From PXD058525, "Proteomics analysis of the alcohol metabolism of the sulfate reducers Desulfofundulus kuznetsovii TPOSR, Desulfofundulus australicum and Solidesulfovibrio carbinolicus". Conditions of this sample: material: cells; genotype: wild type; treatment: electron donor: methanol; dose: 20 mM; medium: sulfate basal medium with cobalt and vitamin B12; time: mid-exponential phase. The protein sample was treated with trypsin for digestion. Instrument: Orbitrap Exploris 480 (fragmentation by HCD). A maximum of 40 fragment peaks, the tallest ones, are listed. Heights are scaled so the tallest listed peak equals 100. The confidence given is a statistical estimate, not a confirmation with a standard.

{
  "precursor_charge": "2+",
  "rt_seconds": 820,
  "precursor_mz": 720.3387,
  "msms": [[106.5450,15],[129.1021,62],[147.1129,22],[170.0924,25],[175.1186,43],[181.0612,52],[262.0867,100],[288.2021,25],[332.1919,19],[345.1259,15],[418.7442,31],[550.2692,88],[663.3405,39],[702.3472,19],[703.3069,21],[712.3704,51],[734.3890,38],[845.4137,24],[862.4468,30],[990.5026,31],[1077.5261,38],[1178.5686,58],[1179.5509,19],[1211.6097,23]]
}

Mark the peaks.
129.1021 y1-H2O | 147.1129 y1 | 262.0867 b2 | 332.1919 y3 | 345.1259 b3-H2O | 550.2692 y5 | 663.3405 y6 | 734.3890 y7 | 845.4137 y8-NH3 | 862.4468 y8 | 990.5026 y9 | 1077.5261 y10 | 1178.5686 y11

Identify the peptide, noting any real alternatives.
1) NM(ox)TSQQAISMNAK: near certain, 99%

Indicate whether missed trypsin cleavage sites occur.
No, none.

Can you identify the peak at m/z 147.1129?
mz=147.1129; ion=y1; description=the last residue (K), charge 1+

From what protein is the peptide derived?
HlyD family secretion protein (C3Y92_01720, A0A4P6HHR7, Solidesulfovibrio carbinolicus), residues 134 to 146.